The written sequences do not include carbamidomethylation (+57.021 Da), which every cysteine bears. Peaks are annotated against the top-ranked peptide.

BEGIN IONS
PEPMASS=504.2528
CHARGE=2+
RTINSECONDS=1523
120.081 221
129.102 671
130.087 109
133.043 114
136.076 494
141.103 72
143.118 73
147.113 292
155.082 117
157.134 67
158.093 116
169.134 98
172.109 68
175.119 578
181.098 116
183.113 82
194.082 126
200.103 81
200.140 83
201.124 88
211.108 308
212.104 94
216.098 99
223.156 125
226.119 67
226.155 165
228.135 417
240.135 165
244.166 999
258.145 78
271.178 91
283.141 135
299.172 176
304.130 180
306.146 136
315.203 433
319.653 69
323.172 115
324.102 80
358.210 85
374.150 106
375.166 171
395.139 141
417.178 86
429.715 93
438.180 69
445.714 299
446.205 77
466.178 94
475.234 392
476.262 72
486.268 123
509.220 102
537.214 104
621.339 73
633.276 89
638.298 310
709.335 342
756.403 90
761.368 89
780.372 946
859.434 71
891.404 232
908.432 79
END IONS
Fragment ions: 129.102 y1-H2O, 130.087 y1-NH3, 133.043 imm. C(cam), 136.076 imm. Y, 147.113 y1, 172.109 internal-QA-CO, 200.103 internal-QA, 200.140 a2, 211.108 b2-NH3, 226.155 y2-H2O, 228.135 b2, 244.166 y2, 271.178 a3, 299.172 b3, 306.146 internal-AAY, 315.203 y3, 319.653 y5++, 324.102 internal-YC, 395.139 internal-AYC, 446.205 y8-NH3++, 466.178 internal-AAYC, 475.234 y4, 638.298 y5, 709.335 y6, 780.372 y7, 891.404 y8-NH3, 908.432 y8
Match: VQAAYCAPK (confident, 99%)
Mods: only the fixed ones | Chemical formula: C44H70N12O13S | Source protein: Serine/threonine-protein kinase OSR1 (OXSR1, O95747) | Location: 31-39 | Taxon: Homo sapiens

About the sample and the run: The biological material was derived from Homo sapiens. Experimental condition: clinical group: histologically normal; time: fetal; material: liver; extract: basic reversed-phase peptide fractionation; method: basic reversed-phase fractionation, LTQ Orbitrap Elite; fraction: 08. Acquired with HCD fragmentation.